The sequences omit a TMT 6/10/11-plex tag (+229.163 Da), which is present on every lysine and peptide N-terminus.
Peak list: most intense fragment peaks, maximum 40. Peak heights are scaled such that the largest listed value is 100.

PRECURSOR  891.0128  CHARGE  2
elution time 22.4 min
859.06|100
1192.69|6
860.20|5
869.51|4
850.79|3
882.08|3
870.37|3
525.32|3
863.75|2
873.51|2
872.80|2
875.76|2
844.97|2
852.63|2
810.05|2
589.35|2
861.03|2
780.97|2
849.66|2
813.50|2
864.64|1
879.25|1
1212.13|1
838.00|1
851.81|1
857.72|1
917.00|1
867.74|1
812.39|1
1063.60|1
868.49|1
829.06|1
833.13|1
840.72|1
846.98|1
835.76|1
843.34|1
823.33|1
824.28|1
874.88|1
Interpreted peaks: b6 1192.69, parent-H2O++ 882.08
Sequence: YEALKEPM[Oxidation]VAR
Match confidence: about even
Not ruled out: none found
Measured neutral mass: 1780.011 Da

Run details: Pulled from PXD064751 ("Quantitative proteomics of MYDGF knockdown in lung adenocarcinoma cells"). Material from Homo sapiens was analysed. The study examines which biological processes MYDGF regulates in lung cells, following its identification as a candidate regulator in EGFR wild-type lung adenocarcinoma. Cells from a normal lung fibroblast line, an EGFR wild-type and an EGFR-mutant adenocarcinoma line were treated with control or MYDGF siRNA and compared by TMT 6-plex proteomics. All six runs are strong cation exchange fractions of one pooled TMT mix. Digest: trypsin. Fragmentation: CID; instrument: Orbitrap Fusion Lumos. Fragment tolerance: 0.5 m/z.